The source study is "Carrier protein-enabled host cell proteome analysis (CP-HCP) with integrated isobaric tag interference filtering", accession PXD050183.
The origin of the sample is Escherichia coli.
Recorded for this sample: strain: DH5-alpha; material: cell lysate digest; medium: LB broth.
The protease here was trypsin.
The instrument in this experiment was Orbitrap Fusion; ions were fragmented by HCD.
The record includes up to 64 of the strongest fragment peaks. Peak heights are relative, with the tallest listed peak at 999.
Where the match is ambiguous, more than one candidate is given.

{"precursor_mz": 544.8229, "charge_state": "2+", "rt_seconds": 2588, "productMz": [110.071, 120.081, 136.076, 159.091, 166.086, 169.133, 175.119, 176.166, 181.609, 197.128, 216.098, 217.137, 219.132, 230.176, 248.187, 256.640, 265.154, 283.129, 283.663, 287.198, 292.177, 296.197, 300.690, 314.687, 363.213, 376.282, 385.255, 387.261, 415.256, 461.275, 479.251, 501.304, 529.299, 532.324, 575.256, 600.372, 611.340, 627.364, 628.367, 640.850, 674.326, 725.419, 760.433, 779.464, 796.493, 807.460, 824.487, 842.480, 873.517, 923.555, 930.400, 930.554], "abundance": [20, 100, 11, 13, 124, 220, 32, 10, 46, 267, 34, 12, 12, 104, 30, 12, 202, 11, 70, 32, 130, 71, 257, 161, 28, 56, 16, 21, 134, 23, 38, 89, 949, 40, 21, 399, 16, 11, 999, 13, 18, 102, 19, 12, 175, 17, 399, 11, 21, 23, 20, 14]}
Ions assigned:
166.086 → y1+ +F
265.154 → y2+ +V
461.275 → y4+ +PV
287.198 → b1+ +[TMT6plex]-G
415.256 → b2+ +Q
529.299 → b3+ +N
628.367 → b4+ +V
725.419 → b5+ +P
824.487 → b6+ +V
923.555 → b7+ +V
611.340 → b4-NH3+
807.460 → b6-NH3+
387.261 → a2+
501.304 → a3+
600.372 → a4+
796.493 → a6+
169.133 → int(VP-CO)
197.128 → int(VP)
296.197 → int(VPV)
120.081 → imm(F)
Top hit: [TMT6plex]-GQNVPVVF, probability 99%
Modified residues: a TMT 6/10/11-plex tag on the N-terminus
Molecular formula: C48[13C]4H82N11[15N]O13
Mass error: +7.7 ppm
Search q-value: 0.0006
From protein: D-galactose/methyl-galactoside binding periplasmic protein MglB (mglB, P0AEE5)
Peptide ends: one end was not made by the enzyme
Stretches of unproven order: none